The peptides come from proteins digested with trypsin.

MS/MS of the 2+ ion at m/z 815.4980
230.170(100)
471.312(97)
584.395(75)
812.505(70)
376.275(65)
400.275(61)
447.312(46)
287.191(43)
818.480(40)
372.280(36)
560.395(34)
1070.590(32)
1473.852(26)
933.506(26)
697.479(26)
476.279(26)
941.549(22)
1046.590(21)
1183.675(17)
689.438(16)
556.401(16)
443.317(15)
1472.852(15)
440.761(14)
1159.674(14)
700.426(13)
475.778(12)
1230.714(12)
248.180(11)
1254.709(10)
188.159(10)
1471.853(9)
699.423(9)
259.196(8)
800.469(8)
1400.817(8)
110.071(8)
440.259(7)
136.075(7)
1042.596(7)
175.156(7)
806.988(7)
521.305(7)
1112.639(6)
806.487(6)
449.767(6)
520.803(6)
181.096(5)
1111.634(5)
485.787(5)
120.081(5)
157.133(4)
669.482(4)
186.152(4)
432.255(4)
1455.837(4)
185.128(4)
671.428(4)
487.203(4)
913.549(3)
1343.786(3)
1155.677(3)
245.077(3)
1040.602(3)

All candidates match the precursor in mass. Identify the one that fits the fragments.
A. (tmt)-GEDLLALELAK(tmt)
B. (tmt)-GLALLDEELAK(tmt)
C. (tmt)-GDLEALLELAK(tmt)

Choice B ((tmt)-GLALLDEELAK(tmt)).

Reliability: 99%
Labelled peaks: 230.170: whole tag | 471.312: b3 | 584.395: b4 | 812.505: b6 | 376.275: y1 | 400.275: b2 | 447.312: y2 | 287.191: b1 | 818.480: y5 | 372.280: a2 | 560.395: y3 | 1070.590: b8 | 933.506: y6 | 697.479: b5 | 941.549: b7 | 1046.590: y7 | 1183.675: b9 | 689.438: y4 | 556.401: a4 | 443.317: a3 | 1159.674: y8 | 1230.714: y9 | 1254.709: b10 | 259.196: a1 | 800.469: y5-18 | 1042.596: a8 | 806.988: p-18^2 M+1 | 806.487: p-18^2 | 157.133: internal LA-28 | 669.482: a5 | 185.128: internal LA | 671.428: y4-18 | 487.203: internal LDEE | 913.549: a7 | 1343.786: y10 | 1155.677: a9 | 245.077: internal DE